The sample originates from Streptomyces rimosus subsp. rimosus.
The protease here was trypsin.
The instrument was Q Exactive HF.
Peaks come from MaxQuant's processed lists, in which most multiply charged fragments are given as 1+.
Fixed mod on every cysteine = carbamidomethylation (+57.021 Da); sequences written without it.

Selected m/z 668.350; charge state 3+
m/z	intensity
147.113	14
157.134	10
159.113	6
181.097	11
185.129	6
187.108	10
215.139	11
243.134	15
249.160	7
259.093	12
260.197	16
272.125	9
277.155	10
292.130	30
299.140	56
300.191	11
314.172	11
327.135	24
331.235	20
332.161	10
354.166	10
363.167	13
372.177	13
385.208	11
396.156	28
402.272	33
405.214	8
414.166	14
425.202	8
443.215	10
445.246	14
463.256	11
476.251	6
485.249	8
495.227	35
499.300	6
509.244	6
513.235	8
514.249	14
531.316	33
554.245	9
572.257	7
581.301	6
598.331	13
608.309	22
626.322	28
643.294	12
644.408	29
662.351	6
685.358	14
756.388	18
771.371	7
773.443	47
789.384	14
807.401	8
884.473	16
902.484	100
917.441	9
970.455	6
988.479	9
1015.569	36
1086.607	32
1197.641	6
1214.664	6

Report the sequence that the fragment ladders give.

The neutral mass is 2002.028 Da for the 3+ precursor at m/z 668.350.

We read the y series from the C-terminus, starting from water plus a proton (19.018):
y1 147.113: +128.095 = K
y2 260.197: +113.084 = L/I
y3 331.235: +71.038 = A
y4 402.272: +71.037 = A
y5 531.316: +129.044 = E
y7 773.443: +242.127 = perhaps E + L/I, or K + N (order unknown)
y8 902.484: +129.041 = E
y9 1015.569: +113.085 = L/I
y10 1086.607: +71.038 = A
y11 1214.664: +128.057 = Q
From the last y ion to the intact peptide (MH+): 788.37 = an unread stretch

b ions in order from the N-terminus, measured from a proton (1.007):
b2 327.135: +326.128 = a mass that would fit Y + Y
b3 414.166: +87.031 = S
b4 513.235: +99.069 = V
b5 626.322: +113.087 = L/I
b6 789.384: +163.062 = Y
b7 917.441: +128.057 = Q
b8 988.479: +71.038 = A

Sequence with mass gaps: {326.128}SVLYQALE{242.127}EAALK. I and L are not distinguished.

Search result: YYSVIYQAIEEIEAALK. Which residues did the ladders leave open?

YY accounts for the 326.128 gap (calc. 326.127).
EI accounts for the 242.127 gap (calc. 242.127).
The whole peptide comes to 2002.030 Da, against 2002.028 measured.

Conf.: 0.99
Explained peaks: {"y1": 147.11, "y2": 260.20, "y3": 331.24, "y4": 402.27, "y5": 531.32, "y7": 773.44, "y8": 902.48, "y9": 1015.57, "y10": 1086.61, "y11": 1214.66, "b2": 327.14, "b3": 414.17, "b4": 513.24, "b5": 626.32, "b6": 789.38, "b7": 917.44, "b8": 988.48, "y8-H2O": 884.47, "y11-NH3": 1197.64, "b3-H2O": 396.16, "b4-H2O": 495.23, "b5-H2O": 608.31, "b6-H2O": 771.37, "a2": 299.14, "p-H2O^3": 662.35, "internal-AI-CO": 157.13, "internal-SV-CO": 159.11, "internal-AI": 185.13, "internal-SV": 187.11, "internal-IE-CO": 215.14, "internal-IE": 243.13, "internal-IY-CO": 249.16, "internal-EE": 259.09, "internal-EAA": 272.13, "internal-IY": 277.16, "internal-YQ": 292.13, "internal-SVI": 300.19, "internal-AIE": 314.17, "internal-IEE-H2O": 354.17, "internal-YQA": 363.17, "internal-IEE": 372.18, "internal-IEAA": 385.21, "internal-IYQ": 405.21, "internal-AIEE": 443.22, "internal-YSVI": 463.26, "internal-IYQA": 476.25}